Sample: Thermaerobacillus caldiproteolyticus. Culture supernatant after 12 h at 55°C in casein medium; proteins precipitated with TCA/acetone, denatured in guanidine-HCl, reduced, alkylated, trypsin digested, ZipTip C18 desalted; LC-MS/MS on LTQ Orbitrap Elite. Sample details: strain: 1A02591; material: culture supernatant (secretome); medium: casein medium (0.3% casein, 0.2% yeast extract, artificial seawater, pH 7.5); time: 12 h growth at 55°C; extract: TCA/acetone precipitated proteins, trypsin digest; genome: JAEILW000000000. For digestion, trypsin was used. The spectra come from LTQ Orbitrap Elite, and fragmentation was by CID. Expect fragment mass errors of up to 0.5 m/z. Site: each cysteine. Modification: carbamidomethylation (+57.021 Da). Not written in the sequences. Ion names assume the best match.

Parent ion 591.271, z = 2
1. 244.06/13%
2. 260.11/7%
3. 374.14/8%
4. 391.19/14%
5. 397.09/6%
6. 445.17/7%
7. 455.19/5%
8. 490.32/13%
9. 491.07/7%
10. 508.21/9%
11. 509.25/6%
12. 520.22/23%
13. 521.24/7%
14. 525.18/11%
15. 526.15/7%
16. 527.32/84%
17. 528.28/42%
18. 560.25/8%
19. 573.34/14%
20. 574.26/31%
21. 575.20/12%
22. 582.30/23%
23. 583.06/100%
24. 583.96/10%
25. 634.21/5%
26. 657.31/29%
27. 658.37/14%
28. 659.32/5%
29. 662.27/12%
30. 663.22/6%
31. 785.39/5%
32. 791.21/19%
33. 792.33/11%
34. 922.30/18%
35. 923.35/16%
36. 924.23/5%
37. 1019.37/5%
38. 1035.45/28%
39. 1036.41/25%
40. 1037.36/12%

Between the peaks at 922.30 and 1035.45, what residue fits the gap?
Gap 113.15: leucine or isoleucine (L/I), residue mass 113.08.

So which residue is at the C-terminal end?
Lysine, symbol K.

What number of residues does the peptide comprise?
Residue count: 10.

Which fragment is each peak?
y2 260.11, y3 391.19, y4 520.22, y5 657.31, y6 785.39, b4 397.09, b5 525.18, b6 662.27, b7 791.21, b8 922.30, b9 1035.45, y3-NH3 374.14, b5-NH3 508.21, a6 634.21, precursor-H2O 2+ 582.30, precursor-NH3 2+ 583.06, y4 13C 521.24, y5 13C 658.37, b6 13C 663.22, b7 13C 792.33

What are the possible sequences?
(pyro)-QGNNQHEMLK
ID confidence: very high
Not ruled out: nothing close

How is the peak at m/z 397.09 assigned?
Ion: b4. m/z: 397.09. Corresponds to the first 4 residues (QGNN), charge 1+.

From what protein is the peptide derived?
YtkA-like domain-containing protein (HNR31_001013, A0A7V9Z5B5), residues 77 to 86.

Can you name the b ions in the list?
b4, b5, b6, b7, b8 and b9.

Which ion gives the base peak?
The ion at m/z 583.06 is precursor-NH3 2+, corresponding to the whole peptide after loss of ammonia.